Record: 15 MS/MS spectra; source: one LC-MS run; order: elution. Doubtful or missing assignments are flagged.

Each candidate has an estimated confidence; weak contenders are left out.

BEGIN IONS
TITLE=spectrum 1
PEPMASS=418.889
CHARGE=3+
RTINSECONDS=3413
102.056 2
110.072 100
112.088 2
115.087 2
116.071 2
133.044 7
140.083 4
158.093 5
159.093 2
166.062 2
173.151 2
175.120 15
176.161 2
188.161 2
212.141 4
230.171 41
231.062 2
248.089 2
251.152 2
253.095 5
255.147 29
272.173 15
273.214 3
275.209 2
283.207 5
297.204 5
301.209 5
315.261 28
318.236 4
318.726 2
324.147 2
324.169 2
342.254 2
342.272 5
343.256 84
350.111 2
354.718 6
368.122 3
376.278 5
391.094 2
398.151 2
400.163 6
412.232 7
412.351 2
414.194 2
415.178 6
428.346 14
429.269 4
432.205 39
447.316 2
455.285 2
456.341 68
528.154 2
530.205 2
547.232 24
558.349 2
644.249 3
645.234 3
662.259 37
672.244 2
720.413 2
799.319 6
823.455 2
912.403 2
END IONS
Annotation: 175.120 is y1 | 272.173 is y2 | 432.205 is y3 | 547.232 is y4 | 662.259 is y5 | 799.319 is y6 | 400.163 is y6^2+ | 912.403 is y7 | 343.256 is b1 | 456.341 is b2 | 297.204 is b3^2+ | 354.718 is b4^2+ | 823.455 is b5 | 412.232 is b5^2+ | 158.093 is y1-17 | 255.147 is y2-17 | 414.194 is y3-18 | 415.178 is y3-17 | 530.205 is y4-17 | 644.249 is y5-18 | 645.234 is y5-17 | 315.261 is a1 | 428.346 is a2 | 231.062 is int. DN[Deamidated] | 251.152 is int. LH | 253.095 is int. HD | 368.122 is int. HDN[Deamidated] | 391.094 is int. DN[Deamidated]C[Carbamidomethyl] | 528.154 is int. HDN[Deamidated]C[Carbamidomethyl] | 110.072 is imm. H | 112.088 is imm. R-17 | 133.044 is imm. C(cam) | 230.171 is intact tag
Candidates:
1. [TMT6plex]-LLHDN[Deamidated]C[Carbamidomethyl]PR	0.99
Molecular formula: C50[13C]4H88N15[15N]O16S; Intensity explained: 88%; From protein: Hydrogenase (NiFe) small subunit HydA (Dhaf_2743, B8FWF7); Protein positions: 228-235; Neutral mass: 1253.645 Da

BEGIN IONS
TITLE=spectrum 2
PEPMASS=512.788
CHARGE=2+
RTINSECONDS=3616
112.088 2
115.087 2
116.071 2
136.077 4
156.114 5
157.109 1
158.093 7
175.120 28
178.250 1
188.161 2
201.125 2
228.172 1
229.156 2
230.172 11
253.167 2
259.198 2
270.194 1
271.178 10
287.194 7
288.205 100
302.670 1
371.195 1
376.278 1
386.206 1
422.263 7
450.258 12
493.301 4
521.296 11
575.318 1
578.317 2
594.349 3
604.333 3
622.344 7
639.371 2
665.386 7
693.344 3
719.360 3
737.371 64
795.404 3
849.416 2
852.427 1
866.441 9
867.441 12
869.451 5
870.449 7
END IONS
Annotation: 175.120 is y1 | 288.205 is y2 | 575.318 is y5 | 287.194 is b1 | 450.258 is b2 | 521.296 is b3 | 622.344 is b4 | 737.371 is b5 | 157.109 is y1-18 | 158.093 is y1-17 | 270.194 is y2-18 | 271.178 is y2-17 | 386.206 is y3-17 | 604.333 is b4-18 | 719.360 is b5-18 | 259.198 is a1 | 422.263 is a2 | 493.301 is a3 | 594.349 is a4 | 112.088 is imm. R-17 | 136.077 is imm. Y | 230.172 is intact tag
Candidates:
1. [TMT6plex]-GYATDLR	0.99
Molecular formula: C42[13C]4H74N11[15N]O14; Intensity explained: 79%; From protein: Elongation factor G (fusA, B8G1W3); Protein positions: 652-658; Neutral mass: 1023.561 Da

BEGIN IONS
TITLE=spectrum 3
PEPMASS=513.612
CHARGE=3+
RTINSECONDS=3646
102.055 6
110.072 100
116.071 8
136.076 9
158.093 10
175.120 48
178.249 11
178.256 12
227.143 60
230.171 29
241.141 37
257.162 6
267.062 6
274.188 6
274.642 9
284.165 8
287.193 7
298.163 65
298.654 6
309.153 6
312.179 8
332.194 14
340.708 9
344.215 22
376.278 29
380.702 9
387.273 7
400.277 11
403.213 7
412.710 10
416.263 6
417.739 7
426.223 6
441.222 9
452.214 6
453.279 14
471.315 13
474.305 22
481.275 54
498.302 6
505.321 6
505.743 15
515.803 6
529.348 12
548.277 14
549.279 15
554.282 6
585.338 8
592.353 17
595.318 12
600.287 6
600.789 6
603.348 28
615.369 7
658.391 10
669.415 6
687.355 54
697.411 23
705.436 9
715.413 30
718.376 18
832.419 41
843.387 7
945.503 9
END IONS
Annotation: 175.120 is y1 | 416.263 is y4 | 529.348 is y5 | 658.391 is y6 | 715.413 is y7 | 287.193 is b1 | 687.355 is b5 | 412.710 is b6^2+ | 441.222 is b7^2+ | 505.743 is b8^2+ | 158.093 is y1-17 | 102.055 is imm. E | 110.072 is imm. H | 230.171 is intact tag
Candidates:
1. [TMT6plex]-GPSTDHGELALGR	0.99
Molecular formula: C62[13C]4H108N19[15N]O22; Intensity explained: 32%; From protein: DNA-directed RNA polymerase subunit beta (rpoB, B8G1V8); Protein positions: 647-659; Neutral mass: 1537.814 Da

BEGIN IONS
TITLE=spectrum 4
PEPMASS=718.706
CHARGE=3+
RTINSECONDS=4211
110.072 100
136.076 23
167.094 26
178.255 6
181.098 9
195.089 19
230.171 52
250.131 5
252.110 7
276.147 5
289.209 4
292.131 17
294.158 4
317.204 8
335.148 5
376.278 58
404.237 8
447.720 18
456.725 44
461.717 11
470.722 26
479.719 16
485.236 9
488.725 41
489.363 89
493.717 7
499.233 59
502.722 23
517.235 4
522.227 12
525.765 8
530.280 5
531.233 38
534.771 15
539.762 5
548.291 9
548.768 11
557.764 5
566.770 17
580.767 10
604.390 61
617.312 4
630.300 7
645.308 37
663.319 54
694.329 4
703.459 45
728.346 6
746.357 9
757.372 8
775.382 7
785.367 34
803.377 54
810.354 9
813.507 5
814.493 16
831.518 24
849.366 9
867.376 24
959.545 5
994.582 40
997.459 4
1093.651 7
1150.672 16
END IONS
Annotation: 376.278 is y1 | 489.363 is y2 | 604.390 is y3 | 703.459 is y4 | 831.518 is y5 | 994.582 is y6 | 1093.651 is y7 | 1150.672 is y8 | 317.204 is b1 | 404.237 is b2 | 810.354 is b5 | 867.376 is b6 | 502.722 is b7^2+ | 531.233 is b8^2+ | 580.767 is b9^2+ | 813.507 is y5-18 | 814.493 is y5-17 | 630.300 is b4-17 | 849.366 is b6-18 | 493.717 is b7-18^2+ | 522.227 is b8-18^2+ | 289.209 is a1 | 167.094 is int. GH-28 | 195.089 is int. GH | 252.110 is int. GHG | 292.131 is int. YQ | 294.158 is int. HGV | 110.072 is imm. H | 136.076 is imm. Y | 230.171 is intact tag
Candidates:
1. [TMT6plex]-SSQDM[Dioxidation]GHGVYQVDIK[TMT6plex]	0.90
Molecular formula: C86[13C]8H150N22[15N]2O31S; Intensity explained: 58%; From protein: Chemotaxis protein CheA (Dhaf_4155, B8FTS1); Protein positions: 175-189; Neutral mass: 2153.096 Da

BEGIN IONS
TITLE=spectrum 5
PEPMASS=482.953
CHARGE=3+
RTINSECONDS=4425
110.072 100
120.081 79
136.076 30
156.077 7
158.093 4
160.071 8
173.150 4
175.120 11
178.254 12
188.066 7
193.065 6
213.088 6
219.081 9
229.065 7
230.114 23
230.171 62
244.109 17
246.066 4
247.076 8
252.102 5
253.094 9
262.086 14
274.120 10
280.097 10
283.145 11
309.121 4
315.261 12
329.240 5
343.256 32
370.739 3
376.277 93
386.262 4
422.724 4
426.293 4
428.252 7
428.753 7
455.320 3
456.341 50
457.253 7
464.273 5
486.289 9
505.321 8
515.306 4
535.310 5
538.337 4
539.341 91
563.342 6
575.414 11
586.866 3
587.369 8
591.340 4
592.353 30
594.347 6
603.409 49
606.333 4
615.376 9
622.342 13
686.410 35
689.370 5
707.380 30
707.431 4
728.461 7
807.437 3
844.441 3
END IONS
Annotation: 376.277 is y1 | 505.321 is y2 | 592.353 is y3 | 707.380 is y4 | 844.441 is y5 | 422.724 is y5^2+ | 343.256 is b1 | 456.341 is b2 | 603.409 is b3 | 370.739 is b4^2+ | 428.252 is b5^2+ | 689.370 is y4-18 | 315.261 is a1 | 575.414 is a3 | 253.094 is int. HD | 110.072 is imm. H | 120.081 is imm. F | 230.171 is intact tag | 428.753 is b5^2+ M+1
Candidates:
1. [TMT6plex]-IIFHDSEK[TMT6plex]	0.99
Molecular formula: C61[13C]8H109N13[15N]2O18; Intensity explained: 56%; From protein: Phage-like element pbsx protein XkdK (Dhaf_4803, B8FZ46); Protein positions: 210-217; Neutral mass: 1445.837 Da

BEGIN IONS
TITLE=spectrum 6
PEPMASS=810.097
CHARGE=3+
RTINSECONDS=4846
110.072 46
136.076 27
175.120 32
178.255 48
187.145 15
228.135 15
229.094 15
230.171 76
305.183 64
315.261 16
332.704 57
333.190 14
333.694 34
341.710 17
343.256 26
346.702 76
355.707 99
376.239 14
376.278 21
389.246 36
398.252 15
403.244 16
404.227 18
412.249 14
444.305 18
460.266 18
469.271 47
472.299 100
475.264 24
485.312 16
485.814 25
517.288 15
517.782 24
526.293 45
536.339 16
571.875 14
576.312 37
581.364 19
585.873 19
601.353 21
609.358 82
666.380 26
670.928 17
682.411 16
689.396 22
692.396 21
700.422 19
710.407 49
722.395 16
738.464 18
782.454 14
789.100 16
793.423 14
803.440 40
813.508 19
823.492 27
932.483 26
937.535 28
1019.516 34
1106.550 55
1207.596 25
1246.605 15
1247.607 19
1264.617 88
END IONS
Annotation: 175.120 is y1 | 333.190 is y3 | 404.227 is y4 | 475.264 is y5 | 576.312 is y6 | 689.396 is y7 | 803.440 is y8 | 932.483 is y9 | 1019.516 is y10 | 1106.550 is y11 | 1207.596 is y12 | 1264.617 is y13 | 343.256 is b1 | 472.299 is b2 | 609.358 is b3 | 305.183 is b3^2+ | 710.407 is b4 | 355.707 is b4^2+ | 823.492 is b5 | 412.249 is b5^2+ | 937.535 is b6 | 469.271 is b6^2+ | 526.293 is b7^2+ | 1246.605 is y13-18 | 692.396 is b4-18 | 346.702 is b4-18^2+ | 403.244 is b5-18^2+ | 460.266 is b6-18^2+ | 517.288 is b7-18^2+ | 517.782 is b7-17^2+ | 315.261 is a1 | 444.305 is a2 | 581.364 is a3 | 682.411 is a4 | 228.135 is int. IN | 229.094 is int. NN | 110.072 is imm. H | 230.171 is intact tag | 1247.607 is y13-18 M+1
Candidates:
1. [TMT6plex]-LEHTINNLGTSSENLTAAASR	0.75
Neutral mass: 2427.269 Da

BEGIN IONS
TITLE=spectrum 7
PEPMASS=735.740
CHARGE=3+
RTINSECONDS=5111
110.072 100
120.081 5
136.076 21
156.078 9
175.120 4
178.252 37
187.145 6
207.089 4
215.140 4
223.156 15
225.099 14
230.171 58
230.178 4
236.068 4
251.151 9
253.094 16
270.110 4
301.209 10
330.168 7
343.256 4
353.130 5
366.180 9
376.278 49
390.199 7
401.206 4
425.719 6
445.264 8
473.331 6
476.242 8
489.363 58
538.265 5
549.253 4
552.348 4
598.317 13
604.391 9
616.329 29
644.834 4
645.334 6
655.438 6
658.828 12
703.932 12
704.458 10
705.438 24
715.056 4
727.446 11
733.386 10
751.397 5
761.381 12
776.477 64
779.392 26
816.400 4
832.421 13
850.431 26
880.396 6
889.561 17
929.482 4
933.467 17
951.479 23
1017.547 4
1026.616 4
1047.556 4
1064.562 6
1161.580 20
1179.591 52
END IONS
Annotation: nothing assigned
Candidates: none found
Neutral mass: 2204.198 Da

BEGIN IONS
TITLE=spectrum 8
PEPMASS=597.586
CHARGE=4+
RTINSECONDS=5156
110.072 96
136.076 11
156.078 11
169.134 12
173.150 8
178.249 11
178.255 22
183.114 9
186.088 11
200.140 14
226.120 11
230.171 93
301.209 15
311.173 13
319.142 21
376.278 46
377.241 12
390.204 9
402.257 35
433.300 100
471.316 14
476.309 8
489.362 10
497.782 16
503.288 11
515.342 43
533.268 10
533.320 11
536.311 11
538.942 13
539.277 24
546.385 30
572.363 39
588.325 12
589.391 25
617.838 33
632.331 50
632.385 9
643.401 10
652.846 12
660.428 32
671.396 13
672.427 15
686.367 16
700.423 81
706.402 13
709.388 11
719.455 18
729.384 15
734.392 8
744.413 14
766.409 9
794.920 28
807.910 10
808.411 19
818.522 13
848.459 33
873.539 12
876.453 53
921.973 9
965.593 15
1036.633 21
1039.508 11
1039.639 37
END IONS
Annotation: 376.278 is y1 | 433.300 is y2 | 546.385 is y3 | 660.428 is y4 | 652.846 is y9^2+ | 709.388 is y10^2+ | 766.409 is y11^2+ | 794.920 is y12^2+ | 301.209 is b1 | 402.257 is b2 | 515.342 is b3 | 572.363 is b4 | 700.423 is b5 | 686.367 is b11^2+ | 807.910 is b13^2+ | 643.401 is y4-17 | 672.427 is a5 | 186.088 is int. GQ | 110.072 is imm. H | 230.171 is intact tag | 808.411 is b13^2+ M+1
Candidates:
1. [TMT6plex]-ATIGQVGNLEHENINIGK[TMT6plex] with a sodium ion in place of a proton (+21.982 Da) (unlocalised)	0.90
From protein: Large ribosomal subunit protein uL2 (rplB, B8G1W9); Protein positions: 190-207; Neutral mass: 2386.315 Da

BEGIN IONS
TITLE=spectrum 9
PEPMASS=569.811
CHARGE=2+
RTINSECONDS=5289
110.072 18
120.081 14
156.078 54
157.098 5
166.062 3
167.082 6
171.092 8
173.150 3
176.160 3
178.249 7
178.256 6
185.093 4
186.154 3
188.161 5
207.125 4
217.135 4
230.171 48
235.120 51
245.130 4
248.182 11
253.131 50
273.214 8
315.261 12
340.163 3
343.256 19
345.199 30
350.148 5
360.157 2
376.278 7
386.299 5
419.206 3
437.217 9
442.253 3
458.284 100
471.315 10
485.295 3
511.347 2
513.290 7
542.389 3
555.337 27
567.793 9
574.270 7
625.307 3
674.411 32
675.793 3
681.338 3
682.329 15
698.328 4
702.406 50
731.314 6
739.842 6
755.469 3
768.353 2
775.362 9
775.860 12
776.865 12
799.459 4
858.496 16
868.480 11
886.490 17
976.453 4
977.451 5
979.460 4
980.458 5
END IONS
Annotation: 156.078 is y1 | 253.131 is y2 | 340.163 is y3 | 437.217 is y4 | 681.338 is y6 | 343.256 is b1 | 458.284 is b2 | 555.337 is b3 | 702.406 is b4 | 799.459 is b5 | 886.490 is b6 | 235.120 is y2-18 | 419.206 is y4-18 | 868.480 is b6-18 | 315.261 is a1 | 674.411 is a4 | 858.496 is a6 | 157.098 is int. PS-28 | 167.082 is int. PS-18 | 185.093 is int. PS | 217.135 is int. PF-28 | 245.130 is int. PF | 360.157 is int. DPF | 110.072 is imm. H | 120.081 is imm. F | 230.171 is intact tag
Candidates:
1. [TMT6plex]-LDPFPSPH	0.99
Molecular formula: C51[13C]4H80N11[15N]O14; Intensity explained: 70%; From protein: Anthranilate synthase (Dhaf_4375, B8FVH8); Protein positions: 10-17; Neutral mass: 1137.607 Da

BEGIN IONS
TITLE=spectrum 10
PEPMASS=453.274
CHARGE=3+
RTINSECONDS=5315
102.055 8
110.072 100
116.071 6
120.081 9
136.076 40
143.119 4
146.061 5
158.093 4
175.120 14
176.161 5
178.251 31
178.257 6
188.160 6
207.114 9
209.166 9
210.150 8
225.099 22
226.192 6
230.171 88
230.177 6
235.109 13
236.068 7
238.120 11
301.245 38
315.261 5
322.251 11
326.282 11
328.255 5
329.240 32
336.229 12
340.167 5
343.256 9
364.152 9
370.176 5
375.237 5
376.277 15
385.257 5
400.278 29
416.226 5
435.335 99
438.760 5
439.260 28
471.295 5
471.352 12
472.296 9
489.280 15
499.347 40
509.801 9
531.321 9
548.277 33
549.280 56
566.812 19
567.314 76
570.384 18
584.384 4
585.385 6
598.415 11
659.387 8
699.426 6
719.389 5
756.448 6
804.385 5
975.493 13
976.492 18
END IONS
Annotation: 175.120 is y1 | 375.237 is y3 | 489.280 is y4 | 659.387 is y6 | 343.256 is b1 | 400.278 is b2 | 499.347 is b3 | 570.384 is b4 | 699.426 is b5 | 756.448 is b6 | 158.093 is y1-17 | 315.261 is a1 | 471.352 is a3 | 102.055 is imm. E | 230.171 is intact tag
Candidates:
1. [TMT6plex]-LGVAEGLNLSR	0.99
Molecular formula: C56[13C]4H105N16[15N]O18; Intensity explained: 24%; From protein: Phosphoribosylaminoimidazole-succinocarboxamide synthase (purC, B8FP01); Protein positions: 105-115; Neutral mass: 1356.800 Da

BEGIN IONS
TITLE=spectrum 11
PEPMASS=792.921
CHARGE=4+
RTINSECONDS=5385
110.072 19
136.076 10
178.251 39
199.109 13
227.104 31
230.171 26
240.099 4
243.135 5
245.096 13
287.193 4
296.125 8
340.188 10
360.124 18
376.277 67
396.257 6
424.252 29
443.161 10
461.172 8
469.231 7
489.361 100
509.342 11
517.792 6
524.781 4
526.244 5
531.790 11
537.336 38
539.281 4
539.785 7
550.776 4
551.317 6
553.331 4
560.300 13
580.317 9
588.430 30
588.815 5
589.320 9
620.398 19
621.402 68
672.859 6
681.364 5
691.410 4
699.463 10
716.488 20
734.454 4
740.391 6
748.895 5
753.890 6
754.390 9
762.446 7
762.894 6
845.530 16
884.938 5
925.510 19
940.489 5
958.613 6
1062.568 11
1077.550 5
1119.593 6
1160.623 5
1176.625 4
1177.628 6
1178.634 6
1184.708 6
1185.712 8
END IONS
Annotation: 376.277 is y1 | 489.361 is y2 | 588.430 is y3 | 716.488 is y4 | 845.530 is y5 | 958.613 is y6 | 1184.708 is y8 | 287.193 is b1 | 424.252 is b2 | 537.336 is b3 | 691.410 is b5 | 762.446 is b6 | 925.510 is b7 | 539.785 is b8^2+ | 1177.628 is b9 | 589.320 is b9^2+ | 681.364 is b11^2+ | 762.894 is b12^2+ | 884.938 is b14^2+ | 699.463 is y4-17 | 580.317 is b9-18^2+ | 753.890 is b12-18^2+ | 396.257 is a2 | 509.342 is a3 | 734.454 is a6 | 199.109 is int. TP | 227.104 is int. PE | 243.135 is int. EL | 245.096 is int. PM[Oxidation] | 340.188 is int. PEL | 360.124 is int. PM[Oxidation]D | 461.172 is int. PM[Oxidation]DT | 469.231 is int. PELE | 110.072 is imm. H | 136.076 is imm. Y | 230.171 is intact tag | 754.390 is b12-18^2+ M+1 | 1178.634 is b9 M+1 | 1185.712 is y8 M+1
Candidates:
1. [TMT6plex]-GHIPGAYH[Oxidation]VPSYPM[Oxidation]DTPELEQVLK[TMT6plex]	0.50
2. [TMT6plex]-GHIPGAYHVP[Oxidation]SYPM[Oxidation]DTPELEQVLK[TMT6plex]	0.05
3. [TMT6plex]-GHIPGAYH[Oxidation]VPSYP[Oxidation]MDTPELEQVLK[TMT6plex]	0.05
Too few site-determining ions to place the modification firmly.
Neutral mass: 3167.655 Da

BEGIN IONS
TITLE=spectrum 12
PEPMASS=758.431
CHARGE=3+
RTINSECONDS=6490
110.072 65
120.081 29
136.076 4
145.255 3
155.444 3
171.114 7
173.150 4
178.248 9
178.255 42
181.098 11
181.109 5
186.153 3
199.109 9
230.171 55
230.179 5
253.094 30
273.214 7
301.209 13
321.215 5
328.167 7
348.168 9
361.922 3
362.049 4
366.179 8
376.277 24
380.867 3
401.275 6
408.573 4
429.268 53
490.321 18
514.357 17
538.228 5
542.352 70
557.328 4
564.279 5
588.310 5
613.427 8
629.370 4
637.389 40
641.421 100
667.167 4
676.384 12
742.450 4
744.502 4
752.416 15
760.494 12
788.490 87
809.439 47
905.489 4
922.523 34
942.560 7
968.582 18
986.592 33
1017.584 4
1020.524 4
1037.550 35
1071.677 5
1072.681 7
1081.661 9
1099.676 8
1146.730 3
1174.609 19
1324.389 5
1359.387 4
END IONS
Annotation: 376.277 is y1 | 490.321 is y2 | 637.389 is y3 | 752.416 is y4 | 809.439 is y5 | 922.523 is y6 | 1037.550 is y7 | 1174.609 is y8 | 301.209 is b1 | 429.268 is b2 | 542.352 is b3 | 641.421 is b4 | 788.490 is b5 | 986.592 is b7 | 1099.676 is b8 | 676.384 is b10^2+ | 905.489 is y6-17 | 1020.524 is y7-17 | 968.582 is b7-18 | 1081.661 is b8-18 | 273.214 is a1 | 401.275 is a2 | 514.357 is a3 | 613.427 is a4 | 760.494 is a5 | 1071.677 is a8 | 171.114 is int. LG | 181.098 is int. PT-18 | 199.109 is int. PT | 253.094 is int. HD | 366.179 is int. IHD | 564.279 is int. PTIHD | 110.072 is imm. H | 120.081 is imm. F | 230.171 is intact tag | 1072.681 is a8 M+1
Candidates:
1. [TMT6plex]-AQIVFPTIHDLGDFNK[TMT6plex]	0.99
Molecular formula: C100[13C]8H167N23[15N]2O28; Intensity explained: 85%; From protein: Sigma54 specific transcriptional regulator, Fis family (Dhaf_0531, B8FUV2); Protein positions: 104-119; Neutral mass: 2272.271 Da

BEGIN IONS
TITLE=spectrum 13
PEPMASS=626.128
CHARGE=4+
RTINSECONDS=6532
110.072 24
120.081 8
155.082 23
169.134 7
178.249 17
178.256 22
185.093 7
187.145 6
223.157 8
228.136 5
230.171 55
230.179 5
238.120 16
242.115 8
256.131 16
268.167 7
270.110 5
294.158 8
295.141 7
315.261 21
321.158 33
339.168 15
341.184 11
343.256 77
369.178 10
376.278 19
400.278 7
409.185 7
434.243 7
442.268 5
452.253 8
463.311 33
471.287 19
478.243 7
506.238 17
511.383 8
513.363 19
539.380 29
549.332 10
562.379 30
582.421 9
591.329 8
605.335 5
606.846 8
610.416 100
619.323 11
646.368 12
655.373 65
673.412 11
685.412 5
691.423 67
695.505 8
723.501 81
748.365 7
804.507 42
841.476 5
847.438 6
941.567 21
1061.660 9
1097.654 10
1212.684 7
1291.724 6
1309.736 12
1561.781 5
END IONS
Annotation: 376.278 is y1 | 463.311 is y2 | 562.379 is y3 | 691.423 is y4 | 804.507 is y5 | 941.567 is y6 | 471.287 is y6^2+ | 1097.654 is y8 | 549.332 is y8^2+ | 1212.684 is y9 | 606.846 is y9^2+ | 1309.736 is y10 | 655.373 is y10^2+ | 841.476 is y14^2+ | 343.256 is b1 | 539.380 is b3 | 610.416 is b4 | 723.501 is b5 | 223.157 is y2-18^2+ | 673.412 is y4-18 | 1291.724 is y10-18 | 646.368 is y10-18^2+ | 1061.660 is b9-18 | 315.261 is a1 | 511.383 is a3 | 582.421 is a4 | 695.505 is a5 | 155.082 is int. PG | 238.120 is int. PGT-18 | 256.131 is int. PGT | 268.167 is int. PVA | 270.110 is int. PN[Deamidated]G | 294.158 is int. GVH | 369.178 is int. PN[Deamidated]GV | 409.185 is int. N[Deamidated]GVH | 506.238 is int. PN[Deamidated]GVH | 619.323 is int. PN[Deamidated]GVHI | 110.072 is imm. H | 230.171 is intact tag
Candidates:
1. [TMT6plex]-IPVALPGTTLPN[Deamidated]GVHIEVSK[TMT6plex]	0.99
Molecular formula: C109[13C]8H195N25[15N]2O32; Intensity explained: 79%; From protein: Phenylalanine--tRNA ligase beta subunit (pheT, B8G0L9); Protein positions: 89-108; Neutral mass: 2500.483 Da

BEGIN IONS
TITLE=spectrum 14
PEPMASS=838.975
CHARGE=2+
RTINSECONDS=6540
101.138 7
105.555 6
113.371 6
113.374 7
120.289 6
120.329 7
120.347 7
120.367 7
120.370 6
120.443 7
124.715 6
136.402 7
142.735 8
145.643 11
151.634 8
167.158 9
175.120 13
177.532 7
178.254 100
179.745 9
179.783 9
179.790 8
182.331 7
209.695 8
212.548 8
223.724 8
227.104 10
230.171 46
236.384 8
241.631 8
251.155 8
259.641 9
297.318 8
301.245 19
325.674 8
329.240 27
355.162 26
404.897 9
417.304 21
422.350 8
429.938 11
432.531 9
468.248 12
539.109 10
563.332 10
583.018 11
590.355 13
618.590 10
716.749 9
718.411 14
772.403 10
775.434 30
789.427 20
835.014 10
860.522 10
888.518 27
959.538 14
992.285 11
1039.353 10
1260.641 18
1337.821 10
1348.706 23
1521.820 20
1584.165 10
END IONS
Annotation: 175.120 is y1 | 563.332 is y4 | 789.427 is y6 | 959.538 is y8 | 1348.706 is y11 | 329.240 is b1 | 590.355 is b3 | 718.411 is b4 | 775.434 is b5 | 888.518 is b6 | 772.403 is y6-17 | 1260.641 is y10-17 | 301.245 is a1 | 860.522 is a6 | 355.162 is int. PEQ | 468.248 is int. IPEQ | 230.171 is intact tag
Candidates:
1. [TMT6plex]-VAW[Trp->Kynurenin]QGIPEQLFR	0.90
Molecular formula: C75[13C]4H122N19[15N]O20; Intensity explained: 40%; From protein: ABC transporter related (Dhaf_3888, B8FSB6); Protein positions: 223-234; Neutral mass: 1675.935 Da

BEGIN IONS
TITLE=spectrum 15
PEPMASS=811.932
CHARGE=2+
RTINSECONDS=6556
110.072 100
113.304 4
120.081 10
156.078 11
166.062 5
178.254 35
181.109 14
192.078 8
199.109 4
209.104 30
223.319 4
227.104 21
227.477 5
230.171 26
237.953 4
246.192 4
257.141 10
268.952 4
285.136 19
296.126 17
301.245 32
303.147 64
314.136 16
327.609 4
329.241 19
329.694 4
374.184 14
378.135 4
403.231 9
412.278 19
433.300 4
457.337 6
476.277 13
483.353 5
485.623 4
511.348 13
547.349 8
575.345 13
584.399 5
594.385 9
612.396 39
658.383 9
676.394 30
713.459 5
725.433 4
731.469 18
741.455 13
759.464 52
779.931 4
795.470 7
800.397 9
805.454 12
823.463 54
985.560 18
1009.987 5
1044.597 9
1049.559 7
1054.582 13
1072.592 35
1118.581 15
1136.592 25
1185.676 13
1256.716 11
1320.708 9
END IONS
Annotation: 303.147 is y2 | 374.184 is y3 | 800.397 is y7 | 329.241 is b1 | 476.277 is b2 | 575.345 is b3 | 676.394 is b4 | 823.463 is b5 | 1049.559 is b7 | 1136.592 is b8 | 1320.708 is b10 | 285.136 is y2-18 | 412.278 is b2-64 | 511.348 is b3-64 | 612.396 is b4-64 | 658.383 is b4-18 | 759.464 is b5-64 | 805.454 is b5-18 | 985.560 is b7-64 | 1072.592 is b8-64 | 1118.581 is b8-18 | 1185.676 is b9-64 | 1256.716 is b10-64 | 301.245 is a1 | 547.349 is a3 | 795.470 is a5 | 779.931 is p-64^2+ | 181.109 is int. AH-28 | 199.109 is int. PE-28 | 209.104 is int. AH | 227.104 is int. PE | 296.126 is int. PES-18 | 314.136 is int. PES | 110.072 is imm. H | 120.081 is imm. F | 230.171 is intact tag
Candidates:
1. [TMT6plex]-VM[Oxidation]VTFPESIAHF	0.99
Molecular formula: C73[13C]4H116N15[15N]O20S; Intensity explained: 79%; From protein: UDP-N-acetylglucosamine--N-acetylmuramyl-(pentapeptide) pyrophosphoryl-undecaprenol N-acetylglucosamine transferase (murG, B8FT56); Protein positions: 141-152; Neutral mass: 1621.849 Da

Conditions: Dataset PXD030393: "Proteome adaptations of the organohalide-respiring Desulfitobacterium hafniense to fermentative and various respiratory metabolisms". Material from Desulfitobacterium hafniense DCB-2 was analysed. Recorded for this sample: strain: DCB-2; material: cells; extract: OFF-Gel peptide fraction; fraction: 05. Digestion: trypsin. Instrument used: Orbitrap Fusion Lumos. Fragmentation used: HCD.